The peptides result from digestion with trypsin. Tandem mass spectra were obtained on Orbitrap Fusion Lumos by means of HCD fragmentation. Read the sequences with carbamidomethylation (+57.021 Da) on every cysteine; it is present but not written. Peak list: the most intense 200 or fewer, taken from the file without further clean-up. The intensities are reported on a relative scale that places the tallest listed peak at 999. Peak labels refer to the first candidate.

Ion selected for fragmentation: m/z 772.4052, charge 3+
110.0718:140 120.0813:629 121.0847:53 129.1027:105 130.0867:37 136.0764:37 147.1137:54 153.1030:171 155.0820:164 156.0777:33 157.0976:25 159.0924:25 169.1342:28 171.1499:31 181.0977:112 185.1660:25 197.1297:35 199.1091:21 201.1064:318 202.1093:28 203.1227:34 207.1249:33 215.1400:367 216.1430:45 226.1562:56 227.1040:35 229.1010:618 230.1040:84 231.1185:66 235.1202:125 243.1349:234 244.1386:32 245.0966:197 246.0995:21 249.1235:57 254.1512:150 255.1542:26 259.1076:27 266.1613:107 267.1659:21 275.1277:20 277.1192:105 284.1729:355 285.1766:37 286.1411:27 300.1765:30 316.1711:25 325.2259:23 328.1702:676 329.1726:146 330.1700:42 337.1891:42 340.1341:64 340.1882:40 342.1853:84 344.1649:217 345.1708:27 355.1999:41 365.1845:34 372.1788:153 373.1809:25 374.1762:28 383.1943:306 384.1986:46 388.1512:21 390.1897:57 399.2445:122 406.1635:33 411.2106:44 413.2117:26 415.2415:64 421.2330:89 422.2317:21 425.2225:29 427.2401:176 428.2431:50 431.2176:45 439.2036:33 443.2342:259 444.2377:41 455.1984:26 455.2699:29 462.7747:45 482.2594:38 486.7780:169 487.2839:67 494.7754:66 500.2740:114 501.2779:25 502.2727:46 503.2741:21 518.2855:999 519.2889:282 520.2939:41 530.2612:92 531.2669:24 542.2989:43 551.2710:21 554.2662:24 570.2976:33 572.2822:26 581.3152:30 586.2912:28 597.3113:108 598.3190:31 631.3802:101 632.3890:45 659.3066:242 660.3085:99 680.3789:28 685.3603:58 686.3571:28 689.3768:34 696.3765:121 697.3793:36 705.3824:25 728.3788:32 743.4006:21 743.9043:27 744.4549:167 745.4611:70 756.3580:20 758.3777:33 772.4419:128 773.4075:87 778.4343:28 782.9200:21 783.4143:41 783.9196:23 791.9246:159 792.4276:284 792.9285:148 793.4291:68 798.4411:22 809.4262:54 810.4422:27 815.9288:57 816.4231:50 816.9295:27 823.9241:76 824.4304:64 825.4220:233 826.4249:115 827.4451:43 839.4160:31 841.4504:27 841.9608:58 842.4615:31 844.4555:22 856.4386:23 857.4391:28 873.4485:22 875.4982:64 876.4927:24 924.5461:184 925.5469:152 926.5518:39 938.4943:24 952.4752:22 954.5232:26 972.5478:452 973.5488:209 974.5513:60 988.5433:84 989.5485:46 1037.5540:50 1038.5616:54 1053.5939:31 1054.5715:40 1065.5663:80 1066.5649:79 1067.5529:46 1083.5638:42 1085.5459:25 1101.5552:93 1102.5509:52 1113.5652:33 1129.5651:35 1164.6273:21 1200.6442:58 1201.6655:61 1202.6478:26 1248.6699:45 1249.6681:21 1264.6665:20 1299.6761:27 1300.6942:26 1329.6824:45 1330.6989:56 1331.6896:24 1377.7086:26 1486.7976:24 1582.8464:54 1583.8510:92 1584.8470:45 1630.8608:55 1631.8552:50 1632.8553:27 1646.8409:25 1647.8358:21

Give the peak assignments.
147.1137 y1 +K; 284.1729 y2 +H; 421.2330 y3 +H; 518.2855 y4 +P; 744.4549 y6 +LI; 875.4982 y7 +M; 972.5478 y8 +P; 486.7780 y8²⁺; 1248.6699 y10 +FE; 1377.7086 y11 +E; 1630.8608 y14 +PGV; 815.9288 y14²⁺; 1101.5552 y19²⁺; 243.1349 b2 +IE; 340.1882 b3 +P; 586.2912 b5 +M(+15.99)V; 685.3603 b6 +V; 1067.5529 b10; 129.1027 y1-H2O; 130.0867 y1-NH3; 266.1613 y2-H2O; 500.2740 y4-H2O; 542.2989 y9-H2O²⁺; 215.1400 a2; 254.1512 internal VPG; 286.1411 internal GVE; 342.1853 internal PML; 344.1649 internal PM(+15.99)V; 372.1788 internal PHH; 383.1943 internal PGVE; 388.1512 internal EFE-H2O; 406.1635 internal EFE; 443.2342 internal PM(+15.99)VV; 455.2699 internal PMLI; 530.2612 internal PGVEF; 597.3113 internal PM(+15.99)VVPG; 659.3066 internal PGVEFE; 110.0718 imm. H; 120.0813 imm. F; 121.0847 imm. F M+1; 216.1430 a2 M+1; 244.1386 b2 M+1; 255.1542 internal VPG M+1; 267.1659 y2-H2O M+1; 285.1766 y2 M+1; 345.1708 internal PM(+15.99)V M+1; 373.1809 internal PHH M+1; 384.1986 internal PGVE M+1; 444.2377 internal PM(+15.99)VV M+1; 487.2839 y8²⁺ M+1; 501.2779 y4-H2O M+1; 519.2889 y4 M+1; 520.2939 y4 M+2; 531.2669 internal PGVEF M+1; 598.3190 internal PM(+15.99)VVPG M+1; 660.3085 internal PGVEFE M+1; 745.4611 y6 M+1; 816.4231 y14²⁺ M+1; 816.9295 y14²⁺ M+2; 973.5488 y8 M+1; 974.5513 y8 M+2; 1249.6681 y10 M+1; 1631.8552 y14 M+1; 1632.8553 y14 M+2

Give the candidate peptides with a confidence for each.
1. IEPM(+15.99)VVPGVEFEPMLIPHHK (confidence 99%)

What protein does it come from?
Triacylglycerol hydrolase DDHD2 (DDHD2, O94830), residues 547 to 566.